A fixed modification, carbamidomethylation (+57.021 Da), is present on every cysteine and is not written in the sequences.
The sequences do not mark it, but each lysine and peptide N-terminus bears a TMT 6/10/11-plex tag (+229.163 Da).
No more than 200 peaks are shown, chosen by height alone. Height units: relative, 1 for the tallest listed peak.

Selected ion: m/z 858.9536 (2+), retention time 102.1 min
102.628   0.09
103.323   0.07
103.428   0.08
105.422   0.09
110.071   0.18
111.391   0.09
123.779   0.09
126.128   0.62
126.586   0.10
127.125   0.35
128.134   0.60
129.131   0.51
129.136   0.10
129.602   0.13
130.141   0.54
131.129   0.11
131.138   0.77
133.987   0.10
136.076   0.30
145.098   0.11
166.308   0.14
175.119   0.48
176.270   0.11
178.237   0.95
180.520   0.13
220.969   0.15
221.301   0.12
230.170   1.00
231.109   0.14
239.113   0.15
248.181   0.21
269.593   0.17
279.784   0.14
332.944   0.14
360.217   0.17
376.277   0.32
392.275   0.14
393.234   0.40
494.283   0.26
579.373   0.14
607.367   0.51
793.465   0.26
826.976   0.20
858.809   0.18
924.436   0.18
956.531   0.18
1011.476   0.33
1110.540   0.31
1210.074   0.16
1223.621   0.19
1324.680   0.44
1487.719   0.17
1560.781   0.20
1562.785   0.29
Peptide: YTLVSYGTGELER
Match probability: 0.99
Precursor error: -0.4 ppm | Share of listed intensity explained: 60% | Backbone bonds with an ion: 7 of 12 | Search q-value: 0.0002 | Observed mass: 1715.893 Da
Assignments:
230.170,whole tag
131.138,tag reporter
126.128,tag reporter
128.134,tag reporter
130.141,tag reporter
607.367,b3
129.131,tag reporter
175.119,y1
1324.680,y12
393.234,b1
127.125,tag reporter
1011.476,y9
1110.540,y10
136.076,imm(Y)
494.283,b2
793.465,b5
1223.621,y11
956.531,b6
924.436,y8
579.373,a3
129.136,tag reporter

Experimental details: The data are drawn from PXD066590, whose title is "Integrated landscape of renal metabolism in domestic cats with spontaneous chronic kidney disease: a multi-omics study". Species: Felis catus. Recorded for this sample: material: kidney medulla. Digestion of the proteins employed trypsin. Note that the instrument was Orbitrap Fusion Lumos.